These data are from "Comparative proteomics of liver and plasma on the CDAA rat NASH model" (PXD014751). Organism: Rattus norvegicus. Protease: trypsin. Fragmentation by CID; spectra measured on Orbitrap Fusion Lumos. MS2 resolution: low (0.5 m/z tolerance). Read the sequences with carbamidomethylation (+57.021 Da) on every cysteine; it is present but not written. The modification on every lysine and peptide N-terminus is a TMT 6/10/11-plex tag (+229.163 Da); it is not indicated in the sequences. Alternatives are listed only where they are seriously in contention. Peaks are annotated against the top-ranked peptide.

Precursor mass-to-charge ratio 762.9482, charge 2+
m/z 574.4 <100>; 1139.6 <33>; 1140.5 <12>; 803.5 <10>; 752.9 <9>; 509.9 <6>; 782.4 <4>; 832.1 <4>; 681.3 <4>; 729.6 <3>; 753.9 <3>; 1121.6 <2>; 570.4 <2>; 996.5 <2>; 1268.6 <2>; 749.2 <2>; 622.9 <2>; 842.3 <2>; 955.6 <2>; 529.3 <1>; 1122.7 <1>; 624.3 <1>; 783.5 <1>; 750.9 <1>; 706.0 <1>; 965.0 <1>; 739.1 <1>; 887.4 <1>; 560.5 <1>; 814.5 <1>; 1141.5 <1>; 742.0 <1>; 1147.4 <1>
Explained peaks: 529.3 is y5 | 570.4 is b4 | 996.5 is b8
Call: GGLIISPEGLSPR [probable]
Modifications: only the fixed ones
Formula: C65[13C]4H118N17[15N]O20
Calculated monoisotopic mass: 1523.8874 Da
Explained intensity: 3%
Bonds covered: 2 of 12
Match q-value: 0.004
Species: Rattus norvegicus
Observed mass: 1523.882 Da